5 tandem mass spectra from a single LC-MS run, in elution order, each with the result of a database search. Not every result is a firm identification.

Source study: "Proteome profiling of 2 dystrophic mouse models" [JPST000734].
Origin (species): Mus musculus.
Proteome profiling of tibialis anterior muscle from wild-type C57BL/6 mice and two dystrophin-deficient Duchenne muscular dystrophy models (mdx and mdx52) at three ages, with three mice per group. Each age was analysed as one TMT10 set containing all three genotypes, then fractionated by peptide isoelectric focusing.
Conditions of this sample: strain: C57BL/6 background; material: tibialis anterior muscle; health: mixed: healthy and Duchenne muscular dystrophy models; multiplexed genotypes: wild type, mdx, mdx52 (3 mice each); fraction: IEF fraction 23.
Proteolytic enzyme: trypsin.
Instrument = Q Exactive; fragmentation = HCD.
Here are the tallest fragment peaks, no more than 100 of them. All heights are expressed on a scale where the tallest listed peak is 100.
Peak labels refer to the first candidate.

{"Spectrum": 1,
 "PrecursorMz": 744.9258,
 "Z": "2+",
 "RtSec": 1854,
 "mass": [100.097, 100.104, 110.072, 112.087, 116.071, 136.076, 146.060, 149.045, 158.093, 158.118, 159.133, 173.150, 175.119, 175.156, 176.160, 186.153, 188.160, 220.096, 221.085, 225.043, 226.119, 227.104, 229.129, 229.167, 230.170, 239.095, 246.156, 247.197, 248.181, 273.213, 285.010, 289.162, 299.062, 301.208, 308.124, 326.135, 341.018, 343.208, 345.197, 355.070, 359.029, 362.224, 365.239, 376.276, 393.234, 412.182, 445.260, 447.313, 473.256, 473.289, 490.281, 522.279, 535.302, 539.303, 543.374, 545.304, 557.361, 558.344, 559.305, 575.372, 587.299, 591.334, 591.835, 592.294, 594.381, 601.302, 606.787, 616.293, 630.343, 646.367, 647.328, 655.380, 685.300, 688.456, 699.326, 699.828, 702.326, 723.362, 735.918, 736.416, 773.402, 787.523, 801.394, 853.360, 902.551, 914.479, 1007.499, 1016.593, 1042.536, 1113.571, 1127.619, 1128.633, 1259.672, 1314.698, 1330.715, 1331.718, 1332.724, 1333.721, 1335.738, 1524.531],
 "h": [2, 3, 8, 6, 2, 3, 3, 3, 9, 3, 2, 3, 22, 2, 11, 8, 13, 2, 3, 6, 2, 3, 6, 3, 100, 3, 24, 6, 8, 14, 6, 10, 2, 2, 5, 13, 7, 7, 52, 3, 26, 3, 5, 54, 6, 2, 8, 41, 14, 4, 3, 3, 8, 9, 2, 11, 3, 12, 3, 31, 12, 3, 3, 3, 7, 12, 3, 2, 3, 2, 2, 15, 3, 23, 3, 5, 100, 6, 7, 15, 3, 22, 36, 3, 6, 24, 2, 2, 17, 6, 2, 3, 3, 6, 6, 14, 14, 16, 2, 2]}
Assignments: y1 at 376.276, y2 at 447.313, y3 at 575.372, y4 at 688.456, y5 at 787.523, y6 at 902.551, y7 at 1016.593, b1 at 345.197, b2 at 473.256, b3 at 587.299, b4 at 702.326, b5 at 801.394, b6 at 914.479, b7 at 1042.536, b8 at 1113.571, y3-H2O at 557.361, y3-NH3 at 558.344, y8-NH3 at 1127.619, b4-NH3 at 685.300, a2 at 445.260, a3 at 559.305, a5 at 773.402, precursor-H2O²⁺ at 735.918, precursor-NH3²⁺ at 736.416, cleaved tag at 230.170
Top candidate: [TMT6plex]-DQNDVIQAK[TMT6plex]
Estimated probability: 99%
Modifications: a TMT 6/10/11-plex tag on the N-terminus and a TMT 6/10/11-plex tag on K9; Mass error: +1.4 ppm; Backbone bonds with an ion: 8 of 8; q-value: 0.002; Precursor neutral mass: 1487.837 Da; Cleavage: one end was not made by the enzyme

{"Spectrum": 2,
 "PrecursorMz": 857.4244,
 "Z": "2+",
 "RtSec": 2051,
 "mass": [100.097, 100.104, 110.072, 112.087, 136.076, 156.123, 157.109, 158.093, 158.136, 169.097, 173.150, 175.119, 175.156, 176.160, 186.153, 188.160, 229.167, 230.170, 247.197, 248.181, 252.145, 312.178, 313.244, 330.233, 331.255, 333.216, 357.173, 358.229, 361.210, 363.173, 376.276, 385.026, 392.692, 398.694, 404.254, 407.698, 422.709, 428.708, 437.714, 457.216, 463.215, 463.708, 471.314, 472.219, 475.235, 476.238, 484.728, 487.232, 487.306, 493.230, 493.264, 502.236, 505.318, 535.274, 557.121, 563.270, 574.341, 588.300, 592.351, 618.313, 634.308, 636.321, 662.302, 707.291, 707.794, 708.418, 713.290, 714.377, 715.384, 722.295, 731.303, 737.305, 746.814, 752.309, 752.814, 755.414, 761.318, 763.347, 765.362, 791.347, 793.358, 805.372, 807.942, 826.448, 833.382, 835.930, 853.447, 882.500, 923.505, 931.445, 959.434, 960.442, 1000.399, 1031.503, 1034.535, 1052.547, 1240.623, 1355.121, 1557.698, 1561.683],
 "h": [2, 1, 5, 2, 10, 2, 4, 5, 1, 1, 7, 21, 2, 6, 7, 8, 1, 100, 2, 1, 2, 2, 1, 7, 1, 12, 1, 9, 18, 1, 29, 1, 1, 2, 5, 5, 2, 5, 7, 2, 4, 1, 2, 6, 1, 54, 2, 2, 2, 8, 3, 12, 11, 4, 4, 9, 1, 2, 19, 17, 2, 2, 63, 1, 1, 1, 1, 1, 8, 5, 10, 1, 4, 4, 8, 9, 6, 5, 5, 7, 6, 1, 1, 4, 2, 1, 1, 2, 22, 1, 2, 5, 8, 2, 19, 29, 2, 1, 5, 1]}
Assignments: y1 at 376.276, y2 at 505.318, y3 at 592.351, y4 at 755.414, y5 at 826.448, y6 at 923.505, y7 at 1052.547, y9 at 1240.623, b4 at 662.302, b5 at 791.347, b7 at 959.434, y2-H2O at 487.306, y3-H2O at 574.341, y7-H2O at 1034.535, a4 at 634.308, a5 at 763.347, a7 at 931.445, Imm-Y at 136.076, cleaved tag at 230.170
Top candidate: [TMT6plex]-M[Oxidation]D[Dehydrated]STEPAYSEK[TMT6plex]
Estimated probability: 85%
Modifications: a TMT 6/10/11-plex tag on the N-terminus, oxidation on M1, dehydration on D2 and a TMT 6/10/11-plex tag on K11; Mass error: +0.6 ppm; Backbone bonds with an ion: 8 of 10; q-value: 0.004; Precursor neutral mass: 1712.834 Da

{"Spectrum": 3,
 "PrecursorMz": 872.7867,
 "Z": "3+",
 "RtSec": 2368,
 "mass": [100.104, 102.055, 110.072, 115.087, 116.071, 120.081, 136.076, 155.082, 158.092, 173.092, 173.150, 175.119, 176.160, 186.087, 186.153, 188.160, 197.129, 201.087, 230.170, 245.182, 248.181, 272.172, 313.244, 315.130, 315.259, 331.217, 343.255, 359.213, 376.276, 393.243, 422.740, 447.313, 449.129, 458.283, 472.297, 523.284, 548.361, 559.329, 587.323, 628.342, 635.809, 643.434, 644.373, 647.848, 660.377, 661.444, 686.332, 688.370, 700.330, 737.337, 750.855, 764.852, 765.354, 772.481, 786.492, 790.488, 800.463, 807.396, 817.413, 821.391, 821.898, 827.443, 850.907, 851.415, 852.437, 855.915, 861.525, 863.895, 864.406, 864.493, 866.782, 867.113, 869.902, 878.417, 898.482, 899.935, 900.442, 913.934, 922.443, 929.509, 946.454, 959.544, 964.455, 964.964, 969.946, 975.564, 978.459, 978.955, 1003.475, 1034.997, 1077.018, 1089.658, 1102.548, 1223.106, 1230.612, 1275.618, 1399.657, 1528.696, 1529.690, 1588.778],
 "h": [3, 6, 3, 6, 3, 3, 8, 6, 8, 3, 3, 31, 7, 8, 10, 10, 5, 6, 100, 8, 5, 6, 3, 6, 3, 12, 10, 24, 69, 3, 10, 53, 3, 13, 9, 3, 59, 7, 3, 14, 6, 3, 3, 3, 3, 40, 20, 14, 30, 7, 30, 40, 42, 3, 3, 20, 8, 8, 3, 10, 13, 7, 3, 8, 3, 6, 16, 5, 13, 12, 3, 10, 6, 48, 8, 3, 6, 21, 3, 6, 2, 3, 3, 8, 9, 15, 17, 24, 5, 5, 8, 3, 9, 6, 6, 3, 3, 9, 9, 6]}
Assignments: y1 at 376.276, y2 at 447.313, y3 at 548.361, y4 at 661.444, y5 at 790.488, y6 at 861.525, y7 at 975.564, y13²⁺ at 851.415, b1 at 359.213, b2 at 458.283, b3 at 559.329, b4 at 688.370, b5²⁺ at 422.740, b9²⁺ at 635.809, b10 at 1399.657, b10²⁺ at 700.330, b11 at 1528.696, b11²⁺ at 764.852, b12²⁺ at 821.391, b13²⁺ at 878.417, b14²⁺ at 913.934, b15²⁺ at 978.459, b16²⁺ at 1034.997, y4-H2O at 643.434, y5-H2O at 772.481, b5-NH3 at 827.443, b6-NH3 at 898.482, b13-NH3²⁺ at 869.902, b15-NH3²⁺ at 969.946, a1 at 331.217, a4 at 660.377, precursor-H2O³⁺ at 866.782, precursor-NH3³⁺ at 867.113, int(TA-H2O) at 155.082, int(NA-CO) at 158.092, int(TA) at 173.092, int(NA) at 186.087, int(AE) at 201.087, int(NAE) at 315.130, Imm-E at 102.055, cleaved tag at 230.170, b11²⁺ M+1 at 765.354, b12²⁺ M+1 at 821.898, b15²⁺ M+1 at 978.955, b11 M+1 at 1529.690
Top candidate: [TMT6plex]-EVTERAED[Dehydrated]EEEINAELTAK[TMT6plex]
Estimated probability: 70%
Other contenders: [TMT6plex]-EVTERAE[Dehydrated]DEEEINAELTAK[TMT6plex] (10%); [TMT6plex]-EVTERAEDE[Dehydrated]EEINAELTAK[TMT6plex] (10%)
The site of the modification is ambiguous.
Precursor neutral mass: 2615.338 Da

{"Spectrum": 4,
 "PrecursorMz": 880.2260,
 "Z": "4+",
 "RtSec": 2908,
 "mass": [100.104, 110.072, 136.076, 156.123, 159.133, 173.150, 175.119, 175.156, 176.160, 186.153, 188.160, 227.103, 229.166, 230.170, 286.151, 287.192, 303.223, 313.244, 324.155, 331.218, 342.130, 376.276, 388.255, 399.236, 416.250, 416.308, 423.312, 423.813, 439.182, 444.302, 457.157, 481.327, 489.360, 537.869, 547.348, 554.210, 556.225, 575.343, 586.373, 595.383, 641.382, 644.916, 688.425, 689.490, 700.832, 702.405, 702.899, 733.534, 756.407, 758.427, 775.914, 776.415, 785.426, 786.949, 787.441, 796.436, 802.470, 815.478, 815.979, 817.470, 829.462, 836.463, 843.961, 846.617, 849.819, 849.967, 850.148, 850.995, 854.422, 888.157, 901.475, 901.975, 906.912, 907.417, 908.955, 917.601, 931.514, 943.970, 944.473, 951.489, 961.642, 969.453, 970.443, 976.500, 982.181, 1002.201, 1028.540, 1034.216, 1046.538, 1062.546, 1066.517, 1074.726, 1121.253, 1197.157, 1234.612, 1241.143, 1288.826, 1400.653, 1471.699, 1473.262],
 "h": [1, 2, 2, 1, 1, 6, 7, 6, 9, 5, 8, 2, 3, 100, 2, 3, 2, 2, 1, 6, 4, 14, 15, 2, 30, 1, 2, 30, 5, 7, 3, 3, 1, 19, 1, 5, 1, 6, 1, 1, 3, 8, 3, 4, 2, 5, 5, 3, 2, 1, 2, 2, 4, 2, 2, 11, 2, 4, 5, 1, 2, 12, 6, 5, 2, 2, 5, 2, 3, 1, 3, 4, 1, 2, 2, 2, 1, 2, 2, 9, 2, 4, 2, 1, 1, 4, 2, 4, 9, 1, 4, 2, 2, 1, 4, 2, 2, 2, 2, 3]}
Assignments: y1 at 376.276, y2 at 733.534, y3 at 846.617, y3²⁺ at 423.813, y4 at 961.642, y4²⁺ at 481.327, y5 at 1074.726, y5²⁺ at 537.869, y6²⁺ at 595.383, y7 at 1288.826, y7²⁺ at 644.916, y10²⁺ at 815.478, y11²⁺ at 850.995, y16³⁺ at 849.819, y17³⁺ at 888.157, y21³⁺ at 1034.216, y21⁴⁺ at 775.914, b1 at 416.250, b5 at 854.422, b6 at 969.453, b12²⁺ at 943.970, y6-H2O²⁺ at 586.373, a1 at 388.255, int(PPE) at 324.155, int(PED) at 342.130, int(PPED) at 439.182, int(PEDD) at 457.157, int(PPEDD) at 554.210, int(PEDDV) at 556.225, cleaved tag at 230.170, y10²⁺ M+1 at 815.979, y16³⁺ M+1 at 850.148, b12²⁺ M+1 at 944.473
Top candidate: [TMT6plex]-WPPEDDVC[Carbamidomethyl]K[TMT6plex]TEAPEDVDLDLK[TMT6plex]K[TMT6plex] via the M+2 peak
Estimated probability: 99%
Modifications: a TMT 6/10/11-plex tag on the N-terminus, carbamidomethylation on C8, a TMT 6/10/11-plex tag on K9, a TMT 6/10/11-plex tag on K21 and a TMT 6/10/11-plex tag on K22; Backbone bonds with an ion: 12 of 21; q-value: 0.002; Precursor neutral mass: 3516.875 Da (M+2 peak)

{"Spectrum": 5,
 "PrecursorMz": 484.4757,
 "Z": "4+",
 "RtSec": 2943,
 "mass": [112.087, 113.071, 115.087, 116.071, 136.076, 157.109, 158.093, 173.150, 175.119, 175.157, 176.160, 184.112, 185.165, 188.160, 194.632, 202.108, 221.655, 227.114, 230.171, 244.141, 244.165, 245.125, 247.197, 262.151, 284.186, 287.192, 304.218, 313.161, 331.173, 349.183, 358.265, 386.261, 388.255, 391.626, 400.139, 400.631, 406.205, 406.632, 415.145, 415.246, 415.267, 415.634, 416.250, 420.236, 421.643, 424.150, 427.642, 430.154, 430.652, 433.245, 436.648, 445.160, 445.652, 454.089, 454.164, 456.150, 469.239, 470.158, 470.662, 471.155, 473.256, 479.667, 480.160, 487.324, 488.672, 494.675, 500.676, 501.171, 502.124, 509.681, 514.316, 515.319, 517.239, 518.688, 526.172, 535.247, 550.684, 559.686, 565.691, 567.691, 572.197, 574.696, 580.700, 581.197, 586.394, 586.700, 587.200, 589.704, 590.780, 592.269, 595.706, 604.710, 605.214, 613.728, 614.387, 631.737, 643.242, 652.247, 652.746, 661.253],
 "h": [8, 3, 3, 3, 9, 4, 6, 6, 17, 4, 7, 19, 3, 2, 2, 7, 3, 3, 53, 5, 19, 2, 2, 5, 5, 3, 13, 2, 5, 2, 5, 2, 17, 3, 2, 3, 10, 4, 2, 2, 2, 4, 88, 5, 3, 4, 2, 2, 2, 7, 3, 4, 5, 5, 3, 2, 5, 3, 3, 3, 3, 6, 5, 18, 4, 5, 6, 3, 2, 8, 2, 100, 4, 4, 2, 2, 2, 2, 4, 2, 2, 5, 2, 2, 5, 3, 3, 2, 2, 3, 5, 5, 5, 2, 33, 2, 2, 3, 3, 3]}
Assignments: y1 at 175.119, y2 at 262.151, y3 at 349.183, y4 at 406.205, y5 at 535.247, y6 at 592.269, y9²⁺ at 518.688, y11²⁺ at 604.710, y12²⁺ at 661.253, b1 at 416.250, b2 at 515.319, b3 at 614.387, y1-H2O at 157.109, y1-NH3 at 158.093, y2-H2O at 244.141, y2-NH3 at 245.125, y3-H2O at 331.173, y5-H2O at 517.239, y9-H2O²⁺ at 509.681, y10-NH3²⁺ at 567.691, y11-H2O²⁺ at 595.706, y12-H2O²⁺ at 652.247, a1 at 388.255, a2 at 487.324, a3 at 586.394, int(GDE[Cation:Ca]N) at 454.089, int(E[Cation:Ca]NYG) at 502.124, Imm-R-NH3 at 112.087, Imm-Y at 136.076, cleaved tag at 230.171, y11²⁺ M+1 at 605.214, y12-H2O²⁺ M+1 at 652.746
Top candidate: [TMT6plex]-WVVIGDENYGEGSSR + a calcium ion in place of two protons (+37.947 Da) (site open)
Estimated probability: 90%
Precursor neutral mass: 1933.874 Da